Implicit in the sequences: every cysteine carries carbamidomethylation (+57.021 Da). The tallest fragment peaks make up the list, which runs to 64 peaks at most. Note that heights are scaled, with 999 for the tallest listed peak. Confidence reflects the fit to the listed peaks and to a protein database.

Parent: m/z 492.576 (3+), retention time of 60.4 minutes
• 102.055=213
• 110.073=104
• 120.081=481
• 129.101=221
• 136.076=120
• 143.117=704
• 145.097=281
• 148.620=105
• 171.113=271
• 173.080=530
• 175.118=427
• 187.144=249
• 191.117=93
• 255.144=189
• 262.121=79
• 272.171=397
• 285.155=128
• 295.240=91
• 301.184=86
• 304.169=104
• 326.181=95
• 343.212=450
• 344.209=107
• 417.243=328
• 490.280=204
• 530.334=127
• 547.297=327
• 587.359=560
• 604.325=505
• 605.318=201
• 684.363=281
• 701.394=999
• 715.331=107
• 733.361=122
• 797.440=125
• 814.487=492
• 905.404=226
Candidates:
* GLETAVGDEGGFAPR, confident
PTMs: none | Elemental formula: C63H98N18O23 | Explained intensity: 46% | Protein match: Enolase (eno, Q04KG2) | Protein's organism: Streptococcus pneumoniae | Order not fixed by the main ion series: G1-L2, E3-V6, G7-D8
Peak identities: a_2 (143.12), y_6 (604.33), imm F (120.08), y_3 (343.21), y_1 (175.12), y_2 (272.17), y_5 (547.30), b_2 (171.11), y_9 (905.40), imm E (102.06), y_4 (490.28), y_2-NH3 (255.14), y_7 (733.36), y_3-NH3 (326.18)

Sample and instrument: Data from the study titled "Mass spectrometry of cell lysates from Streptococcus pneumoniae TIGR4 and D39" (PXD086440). Species in the dataset: Streptococcus pneumoniae TIGR4 and Streptococcus pneumoniae D39. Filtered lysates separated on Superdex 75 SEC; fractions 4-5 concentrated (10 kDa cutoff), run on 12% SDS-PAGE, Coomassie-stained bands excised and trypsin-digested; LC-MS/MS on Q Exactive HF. Sample conditions: strain: TIGR4; genotype: wild type; material: cell lysate; extract: size-exclusion fractions 4-5, >10 kDa, SDS-PAGE band. Proteins were subjected to digestion with trypsin. MS instrument: Q Exactive HF.